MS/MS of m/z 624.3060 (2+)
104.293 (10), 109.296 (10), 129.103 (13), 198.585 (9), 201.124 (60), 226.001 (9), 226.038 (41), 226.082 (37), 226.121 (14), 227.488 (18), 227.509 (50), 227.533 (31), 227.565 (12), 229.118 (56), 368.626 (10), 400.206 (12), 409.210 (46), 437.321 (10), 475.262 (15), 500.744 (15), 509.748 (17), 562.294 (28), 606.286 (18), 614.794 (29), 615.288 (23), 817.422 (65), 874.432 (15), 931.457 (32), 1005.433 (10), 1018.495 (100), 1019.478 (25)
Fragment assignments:
  201.124 a2
  229.118 b2
  400.206 y9-H2O^2+
  409.210 y9^2+
  475.262 y5
  500.744 y12-H2O^2+
  509.748 y12^2+
  562.294 y6
  614.794 prec-H2O^2+
  615.288 prec-NH3^2+
  817.422 y9
  874.432 y10
  931.457 y11
  1018.495 y12
ID: VESGGPGTSAASAR as its M+1 isotope, 90%
PTMs: none | Matched intensity: 61% | Bond coverage: 6 of 13

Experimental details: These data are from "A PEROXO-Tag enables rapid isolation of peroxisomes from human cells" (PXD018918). The sample comes from Homo sapiens. S-Trap digestion with trypsin; pooled whole-cell or IP peptides fractionated by basic reversed-phase HPLC; nano-LC on C18 with Q Exactive HF-X, top-20 data-dependent acquisition for spectral libraries. Experimental condition: strain: HEK293T; material: whole-cell lysate; extract: none (whole-cell digest); pool: Control-PEROXO and HA-PEROXO cells combined, high pH fractionated. Proteolytic enzyme: trypsin. Instrument used: Q Exactive HF-X.